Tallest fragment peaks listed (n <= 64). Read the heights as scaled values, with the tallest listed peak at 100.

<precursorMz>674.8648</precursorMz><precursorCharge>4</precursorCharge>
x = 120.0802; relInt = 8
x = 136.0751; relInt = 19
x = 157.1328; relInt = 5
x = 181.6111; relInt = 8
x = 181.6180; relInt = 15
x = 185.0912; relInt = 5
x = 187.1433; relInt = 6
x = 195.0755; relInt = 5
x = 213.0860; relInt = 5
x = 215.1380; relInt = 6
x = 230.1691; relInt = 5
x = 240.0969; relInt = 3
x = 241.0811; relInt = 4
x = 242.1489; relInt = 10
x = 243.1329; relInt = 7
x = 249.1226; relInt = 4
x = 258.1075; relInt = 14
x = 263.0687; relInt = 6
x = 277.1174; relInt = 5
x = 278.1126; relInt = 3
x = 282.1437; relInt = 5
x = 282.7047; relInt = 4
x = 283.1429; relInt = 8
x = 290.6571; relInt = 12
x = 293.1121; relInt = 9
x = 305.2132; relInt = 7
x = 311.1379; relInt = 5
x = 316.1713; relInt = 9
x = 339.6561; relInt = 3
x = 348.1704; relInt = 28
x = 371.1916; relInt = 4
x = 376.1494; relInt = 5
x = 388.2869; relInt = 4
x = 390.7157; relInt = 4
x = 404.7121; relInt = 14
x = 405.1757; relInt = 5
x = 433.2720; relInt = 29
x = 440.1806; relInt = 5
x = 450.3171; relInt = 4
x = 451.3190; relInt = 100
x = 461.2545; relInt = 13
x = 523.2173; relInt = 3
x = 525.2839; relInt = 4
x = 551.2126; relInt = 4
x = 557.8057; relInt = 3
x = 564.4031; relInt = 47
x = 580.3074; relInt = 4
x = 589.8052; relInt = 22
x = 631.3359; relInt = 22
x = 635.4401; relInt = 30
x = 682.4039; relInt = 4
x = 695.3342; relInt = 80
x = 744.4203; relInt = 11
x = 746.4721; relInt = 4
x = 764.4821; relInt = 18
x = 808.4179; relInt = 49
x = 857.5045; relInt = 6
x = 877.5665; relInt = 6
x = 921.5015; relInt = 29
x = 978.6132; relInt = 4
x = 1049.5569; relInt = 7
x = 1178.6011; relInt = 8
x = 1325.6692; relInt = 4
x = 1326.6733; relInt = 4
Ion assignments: y1 +K(+304.21) = 451.3190, y2 +L = 564.4031, y2^2 = 282.7047, y3 +A = 635.4401, y4 +E = 764.4821, y5 +L = 877.5665, y6 +T = 978.6132, b1 +(+304.21)-Q = 433.2720, b2 +M(+15.99) = 580.3074, b3 +D = 695.3342, b4 +L = 808.4179, b5 +L = 921.5015, b6 +Q = 1049.5569, b7 +E = 1178.6011, b8 +F = 1325.6692, y4-H2O = 746.4721, b3-CH4SO = 631.3359, b4-CH4SO = 744.4203, b5-CH4SO = 857.5045, int. TL-CO = 187.1433, int. TL = 215.1380, int. QE-H2O = 240.0969, int. LQ = 242.1489, int. LE = 243.1329, int. EF-CO = 249.1226, int. QE = 258.1075, int. M(+15.99)D = 263.0687, int. EF = 277.1174, int. FY-CO = 283.1429, int. YE = 293.1121, int. FY = 311.1379, int. LQE = 371.1916, int. QEF = 405.1757, int. EFY = 440.1806, Imm-F = 120.0802, Imm-Y = 136.0751, cleaved tag = 305.2132, b8 iso1 = 1326.6733
Suggested sequence: (+304.21)-QM(+15.99)DLLQEFYETTLEALK(+304.21)
Conf.: confident, 99%
PTMs: a TMTpro tag on the N-terminus, oxidation on M2 and a TMTpro tag on K17
Calculated mass: 2695.4276 Da
Precursor error: +0.9 ppm
Intensity explained: 76%
Bonds covered: 14 of 16
From protein: COP9 signalosome complex subunit 2 (COPS2, P61201)
Protein positions: 124-140

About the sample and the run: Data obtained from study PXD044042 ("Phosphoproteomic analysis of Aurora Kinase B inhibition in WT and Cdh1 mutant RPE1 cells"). The sample under study is from Homo sapiens. Recorded for this sample: strain: RPE1; material: cells; tmt mix: wild type and Cdh1 mutant, barasertib and untreated. The sample was digested using trypsin. These are HCD spectra acquired on Orbitrap Eclipse.